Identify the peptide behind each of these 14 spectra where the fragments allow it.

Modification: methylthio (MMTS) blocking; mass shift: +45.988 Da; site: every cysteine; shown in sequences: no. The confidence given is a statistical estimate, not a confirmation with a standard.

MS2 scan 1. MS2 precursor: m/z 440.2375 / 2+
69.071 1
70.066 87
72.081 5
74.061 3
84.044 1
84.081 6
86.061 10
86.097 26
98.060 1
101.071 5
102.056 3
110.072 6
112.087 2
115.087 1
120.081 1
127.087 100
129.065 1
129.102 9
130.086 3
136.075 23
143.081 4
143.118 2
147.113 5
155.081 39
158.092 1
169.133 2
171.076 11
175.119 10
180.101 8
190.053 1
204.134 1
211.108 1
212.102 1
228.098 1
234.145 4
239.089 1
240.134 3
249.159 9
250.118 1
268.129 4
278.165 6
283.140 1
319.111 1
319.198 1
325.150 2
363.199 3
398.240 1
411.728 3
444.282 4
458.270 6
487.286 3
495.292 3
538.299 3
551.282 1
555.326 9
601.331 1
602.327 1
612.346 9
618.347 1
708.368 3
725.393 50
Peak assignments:
* 175.119 = y1 +R
* 458.270 = y4 +P[+15.9949]GL
* 555.326 = y5 +P
* 278.165 = y5^2
* 612.346 = y6 +G
* 725.393 = y7 +P[+15.9949]
* 363.199 = y7^2
* 411.728 = y8^2 +P
* 155.081 = b2 +GP
* 268.129 = b3 +P[+15.9949]
* 325.150 = b4 +G
* 158.092 = y1-NH3
* 538.299 = y5-NH3
* 708.368 = y7-NH3
* 250.118 = b3-H2O
* 127.087 = a2
* 240.134 = a3
* 143.081 = int(P[+15.9949]G-CO)
* 171.076 = int(P[+15.9949]G)
* 211.108 = int(PP[+15.9949])
* 551.282 = int(P[+15.9949]GPP[+15.9949]GL)
* 70.066 = P immonium
* 86.097 = L/I immonium
* 112.087 = R-NH3 immonium
Candidates:
1) GPP[+15.9949]GPP[+15.9949]GLR	more likely than not
Observed mass: 878.460 Da

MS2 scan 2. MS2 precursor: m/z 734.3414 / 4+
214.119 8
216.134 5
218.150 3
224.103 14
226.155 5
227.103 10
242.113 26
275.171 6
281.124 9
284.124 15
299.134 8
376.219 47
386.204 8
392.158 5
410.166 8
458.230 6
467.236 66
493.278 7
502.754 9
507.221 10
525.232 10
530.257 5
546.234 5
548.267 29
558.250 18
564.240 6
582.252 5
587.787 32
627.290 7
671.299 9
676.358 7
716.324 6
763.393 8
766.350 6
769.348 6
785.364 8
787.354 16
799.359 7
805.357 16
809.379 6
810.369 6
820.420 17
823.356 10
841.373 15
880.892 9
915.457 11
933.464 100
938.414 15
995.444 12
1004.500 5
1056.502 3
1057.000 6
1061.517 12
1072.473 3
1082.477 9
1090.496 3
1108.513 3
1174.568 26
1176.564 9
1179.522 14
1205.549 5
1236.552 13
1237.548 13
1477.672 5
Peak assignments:
* 218.150 = y2 +AK
* 275.171 = y3 +G
* 376.219 = y4 +T
* 548.267 = y6 +GD
* 676.358 = y7 +K
* 763.393 = y8 +S
* 820.420 = y9 +G
* 933.464 = y10 +P[+15.9949]
* 467.236 = y10^2
* 1004.500 = y11 +A
* 502.754 = y11^2
* 1061.517 = y12 +G
* 1174.568 = y13 +P[+15.9949]
* 587.787 = y13^2
* 785.364 = y26^3
* 242.113 = b3 +GPS
* 299.134 = b4 +G
* 880.892 = b20^2
* 530.257 = y6-H2O
* 915.457 = y10-H2O
* 458.230 = y10-H2O^2
* 224.103 = b3-H2O
* 281.124 = b4-H2O
* 507.221 = b6-NH3
* 564.240 = b7-NH3
* 214.119 = a3
* 216.134 = int(SK)
* 226.155 = int(PK)
* 227.103 = int(P[+15.9949]P[+15.9949])
* 284.124 = int(GP[+15.9949]P[+15.9949])
* 386.204 = int(P[+15.9949]GSK)
* 558.250 = int(P[+15.9949]GSKGD)
Candidates:
1) GPSGPQGP[+15.9949]GGP[+15.9949]P[+15.9949]GPKGNSGEP[+15.9949]GAP[+15.9949]GSKGDTGAK	less likely
2) GPSGPQGP[+15.9949]GGPP[+15.9949]GP[+15.9949]KGNSGEP[+15.9949]GAP[+15.9949]GSKGDTGAK	less likely
The peaks do not settle the modification site.
Observed mass: 2933.336 Da

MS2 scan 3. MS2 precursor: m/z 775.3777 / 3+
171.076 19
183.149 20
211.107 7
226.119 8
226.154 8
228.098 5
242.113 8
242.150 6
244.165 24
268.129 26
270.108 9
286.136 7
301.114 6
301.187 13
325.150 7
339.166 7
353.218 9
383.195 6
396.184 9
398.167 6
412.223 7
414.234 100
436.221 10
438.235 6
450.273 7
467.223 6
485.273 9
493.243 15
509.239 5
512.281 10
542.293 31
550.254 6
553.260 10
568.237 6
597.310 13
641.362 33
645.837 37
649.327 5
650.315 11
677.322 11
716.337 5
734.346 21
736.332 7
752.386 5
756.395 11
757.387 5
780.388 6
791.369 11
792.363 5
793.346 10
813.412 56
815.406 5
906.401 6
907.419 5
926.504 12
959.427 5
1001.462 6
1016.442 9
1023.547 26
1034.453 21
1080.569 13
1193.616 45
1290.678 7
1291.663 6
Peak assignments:
* 226.119 = y3^2 +EFR
* 677.322 = y5 +PE
* 339.166 = y5^2
* 301.114 = b4
* 1001.462 = b19^2
* 568.237 = b7-H2O
Candidates:
1) DAGGADVSLACRRQSIPEEFR selected as M+1	less likely
Observed mass: 2323.111 Da (M+1 peak)

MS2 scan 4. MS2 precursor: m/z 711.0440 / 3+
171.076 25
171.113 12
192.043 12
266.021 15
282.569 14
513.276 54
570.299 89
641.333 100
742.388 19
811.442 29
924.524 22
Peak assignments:
* 513.276 = y5
* 570.299 = y6 +G
* 641.333 = y7 +A
* 811.442 = y9 +GI
* 924.524 = y10 +L
* 171.113 = b2 +GL
* 171.076 = int(P[+15.9949]G)
Candidates:
1) GLP[+15.9949]GVAGAVGEP[+15.9949]GP[+15.9949]LGIAGPP[+15.9949]GAR	less likely
Observed mass: 2130.110 Da

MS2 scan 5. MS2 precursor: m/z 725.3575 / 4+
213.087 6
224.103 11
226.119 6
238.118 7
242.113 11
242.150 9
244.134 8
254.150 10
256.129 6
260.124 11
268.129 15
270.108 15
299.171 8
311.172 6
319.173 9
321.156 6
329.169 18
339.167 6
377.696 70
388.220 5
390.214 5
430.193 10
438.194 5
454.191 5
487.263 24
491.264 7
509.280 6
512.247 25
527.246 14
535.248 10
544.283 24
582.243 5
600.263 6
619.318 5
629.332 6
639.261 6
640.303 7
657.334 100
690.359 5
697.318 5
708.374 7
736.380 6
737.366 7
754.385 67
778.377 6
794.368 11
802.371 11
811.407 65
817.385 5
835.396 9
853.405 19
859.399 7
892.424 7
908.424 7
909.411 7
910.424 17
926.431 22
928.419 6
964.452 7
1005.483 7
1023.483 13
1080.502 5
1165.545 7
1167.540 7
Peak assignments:
* 487.263 = y5
* 244.134 = y5^2
* 544.283 = y6 +G
* 657.334 = y7 +P[+15.9949]
* 329.169 = y7^2
* 754.385 = y8 +P
* 377.696 = y8^2
* 811.407 = y9 +G
* 640.303 = y7-NH3
* 736.380 = y8-H2O
* 737.366 = y8-NH3
* 509.280 = int(PP[+15.9949]GLAG)
Candidates:
1) GDAGAP[+15.9949]GERGPP[+15.9949]GLAGAP[+15.9949]GLRGGAGPP[+15.9949]GPEGGK	less likely
Observed mass: 2897.401 Da

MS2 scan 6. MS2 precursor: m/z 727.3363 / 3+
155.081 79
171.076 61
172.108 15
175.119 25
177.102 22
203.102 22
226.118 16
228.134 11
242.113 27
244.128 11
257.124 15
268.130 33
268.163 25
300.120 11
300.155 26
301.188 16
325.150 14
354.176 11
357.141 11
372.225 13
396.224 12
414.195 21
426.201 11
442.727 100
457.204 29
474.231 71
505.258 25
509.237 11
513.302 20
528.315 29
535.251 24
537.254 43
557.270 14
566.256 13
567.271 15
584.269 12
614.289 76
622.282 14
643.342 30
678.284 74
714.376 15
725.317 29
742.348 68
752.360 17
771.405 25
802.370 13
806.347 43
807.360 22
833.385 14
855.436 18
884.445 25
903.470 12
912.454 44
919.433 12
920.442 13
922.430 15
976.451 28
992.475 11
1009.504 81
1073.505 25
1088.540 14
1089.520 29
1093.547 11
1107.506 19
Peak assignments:
* 175.119 = y1 +R
* 474.231 = y4 +P[+15.9949]GE
* 678.284 = y6 +GM[+15.9949]
* 806.347 = y7 +Q
* 919.433 = y8 +L
* 976.451 = y9 +G
* 1073.505 = y10 +P
* 537.254 = y10^2
* 257.124 = b4
* 354.176 = b5 +P
* 807.360 = b10
* 1107.506 = b14
* 457.204 = y4-NH3
* 557.270 = y5-CH4SO
* 614.289 = y6-CH4SO
* 742.348 = y7-CH4SO
* 855.436 = y8-CH4SO
* 912.454 = y9-CH4SO
* 1009.504 = y10-CH4SO
* 505.258 = y10-CH4SO^2
* 172.108 = a3
* 226.118 = int(AGP)
* 242.113 = int(P[+15.9949]GA)
* 268.130 = int(GPP[+15.9949])
* 268.163 = int(PGL)
* 300.120 = int(P[+15.9949]GE)
* 325.150 = int(GPP[+15.9949]G)
* 396.224 = int(PGLQ)
* 426.201 = int(P[+15.9949]P[+15.9949]GAA)
* 920.442 = y8 isotope
Candidates:
1) GAAGPP[+15.9949]GP[+15.9949]P[+15.9949]GAAGTPGLQGM[+15.9949]P[+15.9949]GER	less likely
2) GAAGP[+15.9949]P[+15.9949]GPP[+15.9949]GAAGTPGLQGM[+15.9949]P[+15.9949]GER	less likely
The peaks do not settle the modification site.
Observed mass: 2178.987 Da

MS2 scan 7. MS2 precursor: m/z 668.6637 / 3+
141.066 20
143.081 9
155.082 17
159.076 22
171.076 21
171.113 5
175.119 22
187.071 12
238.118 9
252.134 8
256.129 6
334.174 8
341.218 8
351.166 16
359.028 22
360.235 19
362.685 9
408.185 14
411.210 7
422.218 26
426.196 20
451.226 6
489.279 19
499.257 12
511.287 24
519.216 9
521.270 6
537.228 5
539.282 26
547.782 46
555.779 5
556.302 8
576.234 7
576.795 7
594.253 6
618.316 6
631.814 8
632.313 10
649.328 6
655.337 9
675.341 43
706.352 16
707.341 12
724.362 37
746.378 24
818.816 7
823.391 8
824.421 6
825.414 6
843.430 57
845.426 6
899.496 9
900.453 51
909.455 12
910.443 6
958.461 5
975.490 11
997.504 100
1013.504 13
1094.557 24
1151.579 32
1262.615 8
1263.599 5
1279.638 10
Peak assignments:
* 175.119 = y1 +R
* 360.235 = y3 +GK
* 489.279 = y4 +E
* 618.316 = y5 +E
* 675.341 = y6 +G
* 746.378 = y7 +A
* 843.430 = y8 +P
* 422.218 = y8^2
* 900.453 = y9 +G
* 997.504 = y10 +P
* 499.257 = y10^2
* 1094.557 = y11 +P
* 547.782 = y11^2
* 1151.579 = y12 +G
* 1279.638 = y13 +Q
* 824.421 = y17^2
* 909.455 = y19^2 +P[+15.9949]G
* 187.071 = b2 +GE
* 825.414 = y8-H2O
* 1262.615 = y13-NH3
* 631.814 = y13-NH3^2
* 707.341 = b8-H2O
* 159.076 = a2
* 143.081 = int(P[+15.9949]G-CO)
* 155.082 = int(GP)
* 171.076 = int(P[+15.9949]G)
* 252.134 = int(GPP)
* 539.282 = int(P[+15.9949]GP[+15.9949]VGV)
* 632.313 = y13-NH3^2 isotope
Candidates:
1) GEP[+15.9949]GP[+15.9949]VGVQGPPGPAGEEGKR	more likely than not
Observed mass: 2002.969 Da

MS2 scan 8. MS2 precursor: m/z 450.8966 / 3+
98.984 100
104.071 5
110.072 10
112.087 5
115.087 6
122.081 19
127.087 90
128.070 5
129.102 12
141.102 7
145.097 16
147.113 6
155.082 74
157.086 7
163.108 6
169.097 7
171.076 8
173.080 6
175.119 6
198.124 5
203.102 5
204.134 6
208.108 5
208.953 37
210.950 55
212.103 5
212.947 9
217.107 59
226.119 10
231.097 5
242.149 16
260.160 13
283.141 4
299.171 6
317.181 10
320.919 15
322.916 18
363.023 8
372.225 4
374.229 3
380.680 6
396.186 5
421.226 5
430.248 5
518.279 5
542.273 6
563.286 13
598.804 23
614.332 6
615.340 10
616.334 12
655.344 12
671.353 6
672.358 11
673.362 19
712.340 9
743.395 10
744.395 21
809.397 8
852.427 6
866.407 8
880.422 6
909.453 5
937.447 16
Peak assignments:
* 147.113 = y1 +K
* 260.160 = y2 +P[+15.9949]
* 317.181 = y3 +G
* 563.286 = y12^2
* 598.804 = y13^2 +A
* 155.082 = b2 +GP
* 226.119 = b3 +A
* 283.141 = b4 +G
* 712.340 = b8
* 809.397 = b9 +P
* 866.407 = b10 +G
* 129.102 = y1-H2O
* 242.149 = y2-H2O
* 299.171 = y3-H2O
* 208.108 = b3-H2O
* 127.087 = a2
* 198.124 = a3
* 112.087 = R-NH3 immonium
Candidates:
1) GPAGERGSPGPAGP[+15.9949]K	more likely than not
Observed mass: 1349.668 Da

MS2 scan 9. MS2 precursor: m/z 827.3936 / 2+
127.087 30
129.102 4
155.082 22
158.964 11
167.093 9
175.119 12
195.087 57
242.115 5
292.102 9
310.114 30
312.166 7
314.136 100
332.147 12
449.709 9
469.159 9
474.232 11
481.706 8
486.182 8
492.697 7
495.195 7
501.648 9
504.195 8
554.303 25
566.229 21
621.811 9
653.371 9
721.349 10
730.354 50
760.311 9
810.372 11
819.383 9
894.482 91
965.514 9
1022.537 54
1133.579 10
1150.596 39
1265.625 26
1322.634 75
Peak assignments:
* 175.119 = y1 +R
* 554.303 = y6
* 653.371 = y7 +V
* 894.482 = y10 +PGS
* 965.514 = y11 +A
* 1022.537 = y12 +G
* 1150.596 = y13 +Q
* 1265.625 = y14 +D
* 1322.634 = y15 +G
* 730.354 = y16^2 +H
* 195.087 = b2 +GH
* 332.147 = b3 +H
* 504.195 = b5 +GD
* 760.311 = b8 +QGA
* 312.166 = y3-NH3
* 721.349 = y16-H2O^2
* 314.136 = b3-H2O
* 486.182 = b5-H2O
* 492.697 = b11-NH3^2
* 167.093 = a2
* 127.087 = int(PG-CO)
* 155.082 = int(PG)
* 242.115 = int(PGS)
* 310.114 = int(HGD)
Candidates:
1) GHHGDQGAPGSVGPAGPR	almost certain
Mods: none
Calculated mass: 1652.7768 Da
Cleavages seen: 10 of 17
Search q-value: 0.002
Protein match: Collagen alpha-2(I) chain (COL1A2, P08123)
Observed mass: 1652.773 Da

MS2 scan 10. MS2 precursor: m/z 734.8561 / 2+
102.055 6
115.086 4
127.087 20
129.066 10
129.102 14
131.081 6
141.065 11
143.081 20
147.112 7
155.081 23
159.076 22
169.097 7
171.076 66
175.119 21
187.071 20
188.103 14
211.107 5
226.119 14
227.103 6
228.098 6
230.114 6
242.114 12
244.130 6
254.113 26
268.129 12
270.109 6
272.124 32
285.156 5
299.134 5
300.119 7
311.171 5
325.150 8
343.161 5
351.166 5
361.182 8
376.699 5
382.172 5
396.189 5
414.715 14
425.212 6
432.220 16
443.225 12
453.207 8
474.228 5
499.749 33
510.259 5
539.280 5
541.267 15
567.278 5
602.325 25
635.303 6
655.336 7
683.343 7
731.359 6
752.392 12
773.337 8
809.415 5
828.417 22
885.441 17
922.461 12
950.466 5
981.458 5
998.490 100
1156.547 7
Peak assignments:
* 175.119 = y1 +R
* 361.182 = y3 +GE
* 474.228 = y4 +P[+15.9949]
* 828.417 = y8
* 414.715 = y8^2
* 885.441 = y9 +G
* 443.225 = y9^2
* 998.490 = y10 +P[+15.9949]
* 499.749 = y10^2
* 171.076 = b2 +GP[+15.9949]
* 981.458 = y10-NH3
* 453.207 = b5-H2O
* 425.212 = b9-H2O^2
* 143.081 = a2
* 129.066 = int(GA)
* 159.076 = int(GE-CO)
* 187.071 = int(GE)
* 242.114 = int(P[+15.9949]GA)
* 299.134 = int(GAP[+15.9949]G)
* 300.119 = int(P[+15.9949]GE)
* 102.055 = E immonium
Candidates:
1) GP[+15.9949]KGDP[+15.9949]GLP[+15.9949]GAP[+15.9949]GER	less likely
Observed mass: 1467.698 Da

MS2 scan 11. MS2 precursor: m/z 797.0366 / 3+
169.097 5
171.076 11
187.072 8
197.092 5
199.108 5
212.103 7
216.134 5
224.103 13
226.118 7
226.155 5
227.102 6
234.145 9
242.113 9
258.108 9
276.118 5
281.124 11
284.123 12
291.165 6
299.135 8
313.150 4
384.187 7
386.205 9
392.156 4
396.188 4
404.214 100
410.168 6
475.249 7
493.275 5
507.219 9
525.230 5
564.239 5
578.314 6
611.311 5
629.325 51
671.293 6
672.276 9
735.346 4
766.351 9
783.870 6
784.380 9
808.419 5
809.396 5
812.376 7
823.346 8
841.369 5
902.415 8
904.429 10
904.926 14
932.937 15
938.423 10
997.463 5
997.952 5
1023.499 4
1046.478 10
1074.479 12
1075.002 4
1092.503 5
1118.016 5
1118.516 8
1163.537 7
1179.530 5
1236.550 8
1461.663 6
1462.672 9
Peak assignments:
* 234.145 = y2 +SK
* 291.165 = y3 +G
* 404.214 = y4 +P[+15.9949]
* 475.249 = y5 +A
* 629.325 = y7 +PG
* 902.415 = y10 +SGE
* 904.926 = y20^2
* 997.463 = y22^2 +QG
* 1118.016 = y25^2 +SGP
* 242.113 = b3 +GPS
* 299.135 = b4 +G
* 396.188 = b5 +P
* 216.134 = y2-H2O
* 386.205 = y4-H2O
* 611.311 = y7-H2O
* 224.103 = b3-H2O
* 281.124 = b4-H2O
* 507.219 = b6-NH3
* 564.239 = b7-NH3
* 735.346 = b17-H2O^2
* 171.076 = int(GP[+15.9949])
* 187.072 = int(GE)
* 199.108 = int(EP-CO)
* 212.103 = int(GGP)
* 226.118 = int(PQ)
* 227.102 = int(EP)
* 258.108 = int(P[+15.9949]GS)
* 284.123 = int(P[+15.9949]GP[+15.9949])
* 1118.516 = y25^2 isotope
Candidates:
1) GPSGPQGP[+15.9949]GGPP[+15.9949]GP[+15.9949]KGNSGEPGAP[+15.9949]GSK	less likely
2) GPSGPQGP[+15.9949]GGP[+15.9949]P[+15.9949]GPKGNSGEPGAP[+15.9949]GSK	less likely
The peaks do not settle the modification site.
Observed mass: 2388.088 Da

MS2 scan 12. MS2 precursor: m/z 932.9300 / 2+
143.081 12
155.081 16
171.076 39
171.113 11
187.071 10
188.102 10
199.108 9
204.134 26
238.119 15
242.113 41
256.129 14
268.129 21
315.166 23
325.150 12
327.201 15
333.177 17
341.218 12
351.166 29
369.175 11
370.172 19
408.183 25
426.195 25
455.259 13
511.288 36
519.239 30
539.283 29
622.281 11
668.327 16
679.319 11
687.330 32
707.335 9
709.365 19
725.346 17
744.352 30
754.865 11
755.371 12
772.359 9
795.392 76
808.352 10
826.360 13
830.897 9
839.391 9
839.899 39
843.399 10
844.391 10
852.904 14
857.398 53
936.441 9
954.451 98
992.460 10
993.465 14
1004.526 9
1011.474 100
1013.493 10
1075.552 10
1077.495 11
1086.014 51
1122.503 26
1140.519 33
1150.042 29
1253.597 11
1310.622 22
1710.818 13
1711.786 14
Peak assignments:
* 772.359 = y8
* 843.399 = y9 +A
* 1013.493 = y11 +GL
* 155.081 = b2 +GP
* 268.129 = b3 +P[+15.9949]
* 325.150 = b4 +G
* 826.360 = y9-NH3
Candidates:
1) GPP[+15.9949]GP[+15.9949]M[+15.9949]GPP[+15.9949]GLAGPP[+15.9949]GESGR	less likely
2) GPP[+15.9949]GPM[+15.9949]GP[+15.9949]P[+15.9949]GLAGPP[+15.9949]GESGR	less likely
The peaks do not settle the modification site.
Observed mass: 1863.845 Da

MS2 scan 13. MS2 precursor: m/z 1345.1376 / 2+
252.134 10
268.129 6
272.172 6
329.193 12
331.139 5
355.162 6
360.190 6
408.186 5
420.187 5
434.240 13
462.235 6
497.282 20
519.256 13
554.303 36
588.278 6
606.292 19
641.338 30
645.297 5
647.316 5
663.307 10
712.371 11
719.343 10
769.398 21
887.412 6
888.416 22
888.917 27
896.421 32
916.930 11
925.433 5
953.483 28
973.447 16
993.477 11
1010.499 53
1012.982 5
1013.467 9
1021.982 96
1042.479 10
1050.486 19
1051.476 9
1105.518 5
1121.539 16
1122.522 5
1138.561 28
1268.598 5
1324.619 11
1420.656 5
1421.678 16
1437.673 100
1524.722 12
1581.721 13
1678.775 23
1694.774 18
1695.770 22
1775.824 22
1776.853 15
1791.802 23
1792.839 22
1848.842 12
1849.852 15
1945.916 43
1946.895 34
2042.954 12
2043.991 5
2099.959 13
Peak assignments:
* 272.172 = y2 +PR
* 329.193 = y3 +G
* 497.282 = y5 +PA
* 554.303 = y6 +G
* 641.338 = y7 +S
* 712.371 = y8 +A
* 769.398 = y9 +G
* 953.483 = y11 +PS
* 1010.499 = y12 +G
* 1138.561 = y13 +Q
* 1324.619 = y15 +GE
* 1437.673 = y16 +P[+15.9949]
* 719.343 = y16^2
* 1524.722 = y17 +S
* 1581.721 = y18 +G
* 1678.775 = y19 +P
* 1775.824 = y20 +P
* 888.416 = y20^2
* 916.930 = y21^2 +G
* 1945.916 = y22 +P[+15.9949]
* 973.447 = y22^2
* 2042.954 = y23 +P
* 1021.982 = y23^2
* 2099.959 = y24 +G
* 1050.486 = y24^2
* 462.235 = b5
* 647.316 = b7 +QG
* 1121.539 = y13-NH3
* 1420.656 = y16-NH3
* 1012.982 = y23-H2O^2
* 1013.467 = y23-NH3^2
* 1105.518 = y25-H2O^2
* 331.139 = b4-H2O
* 896.421 = b10-H2O
* 993.477 = b11-H2O
* 434.240 = a5
* 252.134 = int(GPP)
* 268.129 = int(GPP[+15.9949])
* 355.162 = int(PGSP[+15.9949])
* 519.256 = int(PP[+15.9949]GPPG)
* 888.917 = y20^2 isotope
Candidates:
1) GFSGLQGPP[+15.9949]GPPGSP[+15.9949]GEQGPSGASGPAGPR	about even
2) GFSGLQGPPGPP[+15.9949]GSP[+15.9949]GEQGPSGASGPAGPR	less likely
The peaks do not settle the modification site.
Observed mass: 2688.261 Da

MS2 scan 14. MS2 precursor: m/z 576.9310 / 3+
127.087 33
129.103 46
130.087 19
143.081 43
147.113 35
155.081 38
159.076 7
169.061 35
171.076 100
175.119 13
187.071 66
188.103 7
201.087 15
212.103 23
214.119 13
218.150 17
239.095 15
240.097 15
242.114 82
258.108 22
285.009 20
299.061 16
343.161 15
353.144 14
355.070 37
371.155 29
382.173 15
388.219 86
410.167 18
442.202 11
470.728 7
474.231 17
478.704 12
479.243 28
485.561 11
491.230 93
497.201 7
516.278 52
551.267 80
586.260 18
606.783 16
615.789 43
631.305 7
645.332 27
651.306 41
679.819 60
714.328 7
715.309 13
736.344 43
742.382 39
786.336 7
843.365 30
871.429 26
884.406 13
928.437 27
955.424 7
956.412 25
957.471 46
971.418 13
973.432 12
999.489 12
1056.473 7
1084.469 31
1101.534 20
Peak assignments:
* 147.113 = y1 +K
* 218.150 = y2 +A
* 388.219 = y4 +P[+15.9949]G
* 957.471 = y10
* 479.243 = y10^2
* 1101.534 = y12 +GS
* 551.267 = y12^2
* 615.789 = y13^2 +E
* 651.306 = y14^2 +A
* 679.819 = y15^2 +G
* 736.344 = y16^2 +P[+15.9949]
* 491.230 = y16^3
* 187.071 = b2 +EG
* 258.108 = b3 +A
* 371.155 = b4 +P[+15.9949]
* 129.103 = y1-H2O
* 130.087 = y1-NH3
* 470.728 = y10-NH3^2
* 606.783 = y13-H2O^2
* 169.061 = b2-H2O
* 240.097 = b3-H2O
* 353.144 = b4-H2O
* 410.167 = b5-H2O
* 159.076 = a2
* 343.161 = a4
* 127.087 = int(PG-CO)
* 143.081 = int(P[+15.9949]G-CO)
* 155.081 = int(PG)
* 171.076 = int(P[+15.9949]G)
* 201.087 = int(AE)
* 242.114 = int(GAP[+15.9949])
Candidates:
1) EGAP[+15.9949]GAEGSPGRDGSP[+15.9949]GAK	about even
2) EGAP[+15.9949]GAEGSP[+15.9949]GRDGSPGAK	less likely
The peaks do not settle the modification site.
Observed mass: 1727.771 Da

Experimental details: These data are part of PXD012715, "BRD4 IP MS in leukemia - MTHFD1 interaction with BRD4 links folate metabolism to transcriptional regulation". Source organism: Homo sapiens. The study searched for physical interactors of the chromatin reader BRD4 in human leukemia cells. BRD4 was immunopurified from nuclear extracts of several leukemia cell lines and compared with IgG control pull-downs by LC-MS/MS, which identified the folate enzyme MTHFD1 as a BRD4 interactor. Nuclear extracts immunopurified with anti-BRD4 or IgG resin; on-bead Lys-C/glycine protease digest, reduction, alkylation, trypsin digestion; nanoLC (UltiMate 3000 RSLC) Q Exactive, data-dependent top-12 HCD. The proteins underwent trypsin digestion. The mass spectrometer used was Q Exactive, with HCD as the fragmentation method.